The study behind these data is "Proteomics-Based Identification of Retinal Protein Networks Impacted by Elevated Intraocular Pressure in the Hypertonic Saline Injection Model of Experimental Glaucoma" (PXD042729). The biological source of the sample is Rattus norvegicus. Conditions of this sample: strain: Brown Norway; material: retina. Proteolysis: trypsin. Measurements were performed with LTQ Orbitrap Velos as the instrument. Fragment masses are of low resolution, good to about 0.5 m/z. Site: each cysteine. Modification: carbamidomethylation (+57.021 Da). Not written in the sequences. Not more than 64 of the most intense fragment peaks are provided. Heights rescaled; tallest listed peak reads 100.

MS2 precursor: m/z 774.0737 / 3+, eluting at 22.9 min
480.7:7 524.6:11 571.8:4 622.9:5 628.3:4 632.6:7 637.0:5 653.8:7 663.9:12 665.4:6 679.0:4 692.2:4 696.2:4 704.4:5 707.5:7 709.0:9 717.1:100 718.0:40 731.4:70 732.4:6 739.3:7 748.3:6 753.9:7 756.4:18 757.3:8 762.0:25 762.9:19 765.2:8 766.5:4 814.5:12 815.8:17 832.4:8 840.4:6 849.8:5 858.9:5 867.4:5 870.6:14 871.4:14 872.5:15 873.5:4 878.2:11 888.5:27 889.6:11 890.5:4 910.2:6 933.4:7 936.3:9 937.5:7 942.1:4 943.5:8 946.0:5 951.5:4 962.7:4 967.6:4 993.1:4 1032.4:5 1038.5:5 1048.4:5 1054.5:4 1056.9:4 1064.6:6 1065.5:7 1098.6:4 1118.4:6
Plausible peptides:
1. EYRKPVDWGAASPAVQSFRR (probable, 90%)
Elemental formula: C104H158N32O29
Calculated mass: 2319.1872 Da
Mass error: +5.2 ppm
Share of listed intensity explained: 38%
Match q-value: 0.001
Source protein: Gamma-crystallin S (Crygs, P0C5E9)
Position in protein: 156-175
Precursor neutral mass: 2319.199 Da
Interpreted peaks:
* 524.6 = y9++
* 717.1 = y13++
* 731.4 = y19+++
* 765.2 = b14++
* 814.5 = b15++
* 872.5 = y16++
* 888.5 = b7
* 889.6 = b7 M+1
* 936.3 = y17++